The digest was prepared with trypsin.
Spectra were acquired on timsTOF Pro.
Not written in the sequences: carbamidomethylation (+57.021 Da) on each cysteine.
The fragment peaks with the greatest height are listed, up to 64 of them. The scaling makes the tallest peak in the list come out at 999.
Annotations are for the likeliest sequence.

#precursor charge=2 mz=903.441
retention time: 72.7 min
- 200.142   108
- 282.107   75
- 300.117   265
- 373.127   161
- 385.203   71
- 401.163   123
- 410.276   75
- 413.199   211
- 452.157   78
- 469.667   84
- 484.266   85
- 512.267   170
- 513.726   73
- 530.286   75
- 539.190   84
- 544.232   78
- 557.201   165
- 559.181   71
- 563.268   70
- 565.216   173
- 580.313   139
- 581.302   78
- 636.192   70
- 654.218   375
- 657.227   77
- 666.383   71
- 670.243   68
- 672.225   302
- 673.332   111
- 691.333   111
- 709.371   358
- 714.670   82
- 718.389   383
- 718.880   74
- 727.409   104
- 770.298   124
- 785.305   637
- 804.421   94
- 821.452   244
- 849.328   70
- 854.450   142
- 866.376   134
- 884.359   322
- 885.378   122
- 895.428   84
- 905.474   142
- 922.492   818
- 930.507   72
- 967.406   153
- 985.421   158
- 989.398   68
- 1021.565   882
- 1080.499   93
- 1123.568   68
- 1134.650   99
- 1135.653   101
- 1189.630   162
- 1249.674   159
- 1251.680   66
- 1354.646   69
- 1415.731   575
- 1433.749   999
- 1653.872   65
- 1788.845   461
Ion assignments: 580.31 -> y(5); 821.45 -> y(7); 922.49 -> y(8); 1021.57 -> y(9); 1134.65 -> y(10); 1249.67 -> y(11); 1433.75 -> y(13); 557.20 -> b(5); 672.23 -> b(6); 785.31 -> b(7); 985.42 -> b(9); 1354.65 -> b(12); 691.33 -> y(6)-NH3; 804.42 -> y(7)-NH3; 905.47 -> y(8)-NH3; 1415.73 -> y(13)-H2O; 452.16 -> b(4)-H2O; 539.19 -> b(5)-H2O; 654.22 -> b(6)-H2O; 866.38 -> b(8)-H2O; 967.41 -> b(9)-H2O; 1080.50 -> b(10)-H2O; 282.11 -> internal PSD-H2O; 300.12 -> internal PSD; 401.16 -> internal TPSD; 413.20 -> internal PSDL; 512.27 -> internal PSDLV; 1135.65 -> y(10) iso1
Peptide candidates:
1) CQ[Ammonia-loss]TPSDLVTLQQAYAK 0.75
Precursor neutral mass: 1804.867 Da